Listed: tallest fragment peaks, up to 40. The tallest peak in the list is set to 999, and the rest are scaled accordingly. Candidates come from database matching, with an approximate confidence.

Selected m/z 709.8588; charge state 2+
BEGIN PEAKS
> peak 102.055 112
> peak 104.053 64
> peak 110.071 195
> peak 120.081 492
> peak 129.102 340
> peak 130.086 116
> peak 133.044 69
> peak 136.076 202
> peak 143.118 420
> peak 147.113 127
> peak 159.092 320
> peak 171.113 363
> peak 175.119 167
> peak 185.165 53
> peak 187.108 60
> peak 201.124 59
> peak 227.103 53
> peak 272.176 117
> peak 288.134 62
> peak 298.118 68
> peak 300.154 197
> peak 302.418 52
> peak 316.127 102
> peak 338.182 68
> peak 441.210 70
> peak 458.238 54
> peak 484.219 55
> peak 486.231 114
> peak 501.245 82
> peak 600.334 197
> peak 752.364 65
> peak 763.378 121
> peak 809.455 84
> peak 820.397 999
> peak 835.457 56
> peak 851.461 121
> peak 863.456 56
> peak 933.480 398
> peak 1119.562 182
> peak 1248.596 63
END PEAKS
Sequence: EK(+42.01)WLPYEAGQR (unlikely); (+42.01)-EKWLPYEAGQR (unlikely)
Peaks accounted for under the best match: a1 = 102.06; imm Y = 136.08; imm K(ac) = 143.12; imm W = 159.09; y1 = 175.12; b2 = 300.15; a3 = 458.24; b3 = 486.23; y7 = 820.40; y8 = 933.48; y9 = 1119.56

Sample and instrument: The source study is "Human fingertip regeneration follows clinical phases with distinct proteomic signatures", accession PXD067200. The sample was taken from Homo sapiens. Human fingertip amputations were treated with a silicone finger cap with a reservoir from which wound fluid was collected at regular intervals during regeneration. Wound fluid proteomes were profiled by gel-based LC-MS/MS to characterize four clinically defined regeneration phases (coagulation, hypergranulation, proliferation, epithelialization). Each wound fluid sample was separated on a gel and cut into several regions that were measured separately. Wound fluid proteins separated by gel; gel regions excised, reduced, alkylated, in-gel trypsin digested; retention time peptide standards spiked; nano-LC with trap column, 90 min gradient; Q Exactive HF data-dependent acquisition, label-free. Cleaved with trypsin. The instrument in this experiment was Q Exactive HF.